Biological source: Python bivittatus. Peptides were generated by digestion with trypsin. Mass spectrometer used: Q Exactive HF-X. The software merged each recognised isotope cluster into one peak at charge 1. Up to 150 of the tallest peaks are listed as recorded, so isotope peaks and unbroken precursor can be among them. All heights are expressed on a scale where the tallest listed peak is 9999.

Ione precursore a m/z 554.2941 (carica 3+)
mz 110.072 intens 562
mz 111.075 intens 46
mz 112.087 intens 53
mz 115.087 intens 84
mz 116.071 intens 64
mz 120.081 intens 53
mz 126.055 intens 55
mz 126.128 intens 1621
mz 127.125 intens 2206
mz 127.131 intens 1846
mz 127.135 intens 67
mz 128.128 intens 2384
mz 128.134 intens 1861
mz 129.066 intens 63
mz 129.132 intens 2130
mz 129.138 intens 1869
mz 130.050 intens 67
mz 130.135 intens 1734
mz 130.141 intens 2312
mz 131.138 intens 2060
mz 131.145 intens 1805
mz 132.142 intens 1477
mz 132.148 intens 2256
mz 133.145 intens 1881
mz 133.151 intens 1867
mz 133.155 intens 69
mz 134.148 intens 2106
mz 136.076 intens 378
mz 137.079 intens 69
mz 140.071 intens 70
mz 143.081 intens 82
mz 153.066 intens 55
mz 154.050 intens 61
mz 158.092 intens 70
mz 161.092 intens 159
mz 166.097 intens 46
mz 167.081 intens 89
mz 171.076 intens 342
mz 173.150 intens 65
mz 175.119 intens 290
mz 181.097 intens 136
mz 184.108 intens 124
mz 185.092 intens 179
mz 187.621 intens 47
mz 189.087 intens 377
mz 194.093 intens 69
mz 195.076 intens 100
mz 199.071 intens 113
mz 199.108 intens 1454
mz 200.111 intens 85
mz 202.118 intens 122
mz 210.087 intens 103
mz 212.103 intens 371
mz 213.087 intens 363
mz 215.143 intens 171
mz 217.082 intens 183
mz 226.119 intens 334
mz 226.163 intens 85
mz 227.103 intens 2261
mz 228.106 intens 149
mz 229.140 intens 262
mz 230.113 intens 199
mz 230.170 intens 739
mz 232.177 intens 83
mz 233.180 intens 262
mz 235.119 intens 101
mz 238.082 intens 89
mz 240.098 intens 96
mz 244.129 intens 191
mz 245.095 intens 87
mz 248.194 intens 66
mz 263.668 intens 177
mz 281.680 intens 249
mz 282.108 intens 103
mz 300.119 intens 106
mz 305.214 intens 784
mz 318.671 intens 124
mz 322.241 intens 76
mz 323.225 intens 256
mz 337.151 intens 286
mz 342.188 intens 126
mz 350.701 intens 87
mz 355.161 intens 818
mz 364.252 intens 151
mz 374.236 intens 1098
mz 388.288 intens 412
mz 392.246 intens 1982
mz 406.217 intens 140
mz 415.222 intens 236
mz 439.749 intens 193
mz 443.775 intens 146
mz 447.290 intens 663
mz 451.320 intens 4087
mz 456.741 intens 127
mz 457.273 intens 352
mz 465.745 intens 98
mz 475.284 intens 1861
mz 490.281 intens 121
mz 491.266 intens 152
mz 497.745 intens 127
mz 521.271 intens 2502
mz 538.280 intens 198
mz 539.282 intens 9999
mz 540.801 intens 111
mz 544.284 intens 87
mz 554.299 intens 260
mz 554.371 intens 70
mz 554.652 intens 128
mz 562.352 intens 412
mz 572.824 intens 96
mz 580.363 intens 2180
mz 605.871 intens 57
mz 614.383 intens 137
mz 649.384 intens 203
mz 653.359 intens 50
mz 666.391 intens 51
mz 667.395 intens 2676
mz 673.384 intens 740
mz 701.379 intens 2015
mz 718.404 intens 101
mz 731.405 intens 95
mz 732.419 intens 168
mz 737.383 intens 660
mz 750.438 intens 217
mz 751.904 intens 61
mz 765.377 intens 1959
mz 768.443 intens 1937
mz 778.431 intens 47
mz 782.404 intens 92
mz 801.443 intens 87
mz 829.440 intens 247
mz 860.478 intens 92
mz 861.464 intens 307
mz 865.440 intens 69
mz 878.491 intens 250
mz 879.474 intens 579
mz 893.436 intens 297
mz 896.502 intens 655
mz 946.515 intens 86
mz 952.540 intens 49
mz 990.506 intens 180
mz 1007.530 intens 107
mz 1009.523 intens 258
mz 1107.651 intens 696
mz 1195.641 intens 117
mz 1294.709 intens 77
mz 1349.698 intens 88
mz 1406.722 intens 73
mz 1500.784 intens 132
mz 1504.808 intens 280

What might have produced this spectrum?
[+304.2071]-SM[+15.9949]PEQTSEK[+304.2071] 0.99

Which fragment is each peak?
539.282  b(2)
451.320  y(1)
667.395  y(3)
521.271  b(2)-H2O
128.128  tag reporter
130.141  tag reporter
227.103  PE internal
132.148  tag reporter
127.125  tag reporter
580.363  y(2)
129.132  tag reporter
134.148  tag reporter
131.138  tag reporter
701.379  b(4)-CH4SO
392.246  b(1)
765.377  b(4)
768.443  y(4)
133.145  tag reporter
129.138  tag reporter
133.151  tag reporter
128.134  tag reporter
475.284  b(2)-CH4SO
127.131  tag reporter
131.145  tag reporter
130.135  tag reporter
126.128  tag reporter
132.142  tag reporter
199.108  PE-CO internal
355.161  PEQ internal
305.214  tag ion
737.383  a(4)
896.502  y(5)
879.474  y(5)-NH3
562.352  y(2)-H2O
189.087  TS internal
212.103  QT-H2O internal
171.076  TS-H2O internal
893.436  b(5)
337.151  PEQ-H2O internal
554.299  p 3+
878.491  y(5)-H2O
281.680  y(2)-H2O 2+
829.440  b(5)-CH4SO
750.438  y(4)-H2O
649.384  y(3)-H2O
230.113  QT internal
439.749  y(5)-H2O 2+
217.082  SE internal
161.092  TS-CO internal
364.252  a(1)
228.106  PE internal iso1
202.118  QT-CO internal
199.071  SE-H2O internal
1007.530  y(6)-H2O
245.095  M[+15.9949]P internal
200.111  PE-CO internal iso1
226.163  y(1) 2+
865.440  a(5)
133.155  tag reporter
127.135  tag reporter